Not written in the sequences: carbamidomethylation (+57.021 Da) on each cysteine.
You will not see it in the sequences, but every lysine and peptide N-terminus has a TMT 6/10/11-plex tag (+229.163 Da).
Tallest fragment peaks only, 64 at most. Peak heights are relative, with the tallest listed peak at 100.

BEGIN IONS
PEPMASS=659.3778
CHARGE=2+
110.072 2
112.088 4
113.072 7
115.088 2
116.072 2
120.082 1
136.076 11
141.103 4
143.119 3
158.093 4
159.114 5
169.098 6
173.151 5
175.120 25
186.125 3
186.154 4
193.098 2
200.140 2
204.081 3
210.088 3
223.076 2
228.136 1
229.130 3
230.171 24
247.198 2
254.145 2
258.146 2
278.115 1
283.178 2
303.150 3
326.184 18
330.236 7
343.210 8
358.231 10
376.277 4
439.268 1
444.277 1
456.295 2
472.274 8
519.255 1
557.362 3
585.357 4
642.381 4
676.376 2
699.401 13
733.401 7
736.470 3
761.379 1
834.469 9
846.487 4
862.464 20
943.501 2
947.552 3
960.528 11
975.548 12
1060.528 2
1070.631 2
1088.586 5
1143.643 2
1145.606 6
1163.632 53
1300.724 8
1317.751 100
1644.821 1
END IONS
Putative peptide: QNLGGYLPAR
How sure: 99%
Chemical formula: C56[13C]4H97N16[15N]O16
Error: +0.5 ppm
Intensity explained: 68%
Cleavages seen: 8 of 9
Organism: Cupriavidus necator
Neutral mass: 1316.741 Da
Labelled peaks: immonium R-NH3 at 112.088, immonium Y at 136.076, y1-NH3 at 158.093, y1 at 175.120, internal LGG at 228.136, y2-NH3 at 229.130, cleaved tag at 230.171, internal GGY at 278.115, y3-NH3 at 326.184, a1 at 330.236, y3 at 343.210, b1 at 358.231, y4-NH3 at 439.268, a2 at 444.277, y4 at 456.295, b2 at 472.274, a3 at 557.362, b3 at 585.357, b4 at 642.381, y6 at 676.376, b5 at 699.401, y7 at 733.401, a6 at 834.469, y8 at 846.487, b6 at 862.464, y9-NH3 at 943.501, a7 at 947.552, y9 at 960.528, b7 at 975.548, b9 at 1143.643, p at 1317.751

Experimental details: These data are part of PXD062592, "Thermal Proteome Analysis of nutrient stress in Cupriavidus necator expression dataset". The origin of the sample is Cupriavidus necator H16. Conditions of this sample: strain: H16; material: cells. The proteins underwent trypsin digestion. Which instrument? Q Exactive. Where isotope peaks gave a fragment's charge, it was converted to its singly charged m/z.